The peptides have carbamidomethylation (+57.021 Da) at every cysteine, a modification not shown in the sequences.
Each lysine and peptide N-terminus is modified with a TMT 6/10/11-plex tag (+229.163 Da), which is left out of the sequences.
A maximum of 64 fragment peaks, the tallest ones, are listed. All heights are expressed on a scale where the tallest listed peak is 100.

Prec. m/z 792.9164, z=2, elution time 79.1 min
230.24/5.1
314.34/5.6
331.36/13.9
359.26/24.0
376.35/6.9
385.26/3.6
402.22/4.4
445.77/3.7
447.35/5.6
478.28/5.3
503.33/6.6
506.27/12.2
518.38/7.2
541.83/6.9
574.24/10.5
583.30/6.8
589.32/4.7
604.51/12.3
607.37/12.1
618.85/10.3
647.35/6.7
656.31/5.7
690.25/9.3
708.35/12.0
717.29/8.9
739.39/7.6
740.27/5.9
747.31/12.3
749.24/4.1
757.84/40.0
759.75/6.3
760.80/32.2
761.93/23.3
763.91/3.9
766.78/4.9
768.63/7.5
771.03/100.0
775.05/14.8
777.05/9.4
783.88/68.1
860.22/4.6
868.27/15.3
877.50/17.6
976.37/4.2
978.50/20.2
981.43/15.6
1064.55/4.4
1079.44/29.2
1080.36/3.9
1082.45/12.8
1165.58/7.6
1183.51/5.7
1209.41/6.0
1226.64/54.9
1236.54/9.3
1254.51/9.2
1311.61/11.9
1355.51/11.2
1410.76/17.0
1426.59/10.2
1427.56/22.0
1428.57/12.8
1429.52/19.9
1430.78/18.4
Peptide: EFTTCLTTAGVR
How sure: near certain, 99%
Competing matches: none
Mods: only the fixed ones; Calculated mass: 1583.8180 Da; Explained intensity: 47%; Bond coverage: 11 of 11; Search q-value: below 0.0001; From protein: Protein FAM114A2 (Fam114a2, Q8VE88); Location: 430-441; Organism: Mus musculus; Neutral mass: 1583.818 Da
Ion assignments:
230.24/5.1 [unassigned]
314.34/5.6 [unassigned]
331.36/13.9 [y3 or a1]
359.26/24.0 [b1]
376.35/6.9 [unassigned]
385.26/3.6 [y4-NH3]
402.22/4.4 [y4]
445.77/3.7 [unassigned]
447.35/5.6 [unassigned]
478.28/5.3 [a2]
503.33/6.6 [y5]
506.27/12.2 [b2]
518.38/7.2 [unassigned]
541.83/6.9 [unassigned]
574.24/10.5 [unassigned]
583.30/6.8 [unassigned]
589.32/4.7 [b3-H2O]
604.51/12.3 [unassigned]
607.37/12.1 [b3]
618.85/10.3 [unassigned]
647.35/6.7 [unassigned]
656.31/5.7 [unassigned]
690.25/9.3 [b4-H2O]
708.35/12.0 [b4]
717.29/8.9 [y7]
739.39/7.6 [unassigned]
740.27/5.9 [unassigned]
747.31/12.3 [unassigned]
749.24/4.1 [unassigned]
757.84/40.0 [unassigned]
759.75/6.3 [unassigned]
760.80/32.2 [unassigned]
761.93/23.3 [unassigned]
763.91/3.9 [unassigned]
766.78/4.9 [unassigned]
768.63/7.5 [unassigned]
771.03/100.0 [unassigned]
775.05/14.8 [unassigned]
777.05/9.4 [unassigned]
783.88/68.1 [precursor-H2O++]
860.22/4.6 [unassigned]
868.27/15.3 [b5]
877.50/17.6 [y8]
976.37/4.2 [unassigned]
978.50/20.2 [y9]
981.43/15.6 [b6]
1064.55/4.4 [b7-H2O]
1079.44/29.2 [y10]
1080.36/3.9 [y10 13C]
1082.45/12.8 [b7]
1165.58/7.6 [b8-H2O]
1183.51/5.7 [b8]
1209.41/6.0 [unassigned]
1226.64/54.9 [y11]
1236.54/9.3 [b9-H2O]
1254.51/9.2 [b9]
1311.61/11.9 [b10]
1355.51/11.2 [unassigned]
1410.76/17.0 [b11]
1426.59/10.2 [unassigned]
1427.56/22.0 [unassigned]
1428.57/12.8 [unassigned]
1429.52/19.9 [unassigned]
1430.78/18.4 [unassigned]

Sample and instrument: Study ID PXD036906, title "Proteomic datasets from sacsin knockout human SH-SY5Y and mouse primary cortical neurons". The material is from Mus musculus. The peptides result from digestion with trypsin. Fragmentation | CID. Fragments were measured at unit resolution, so match them within 0.5 m/z.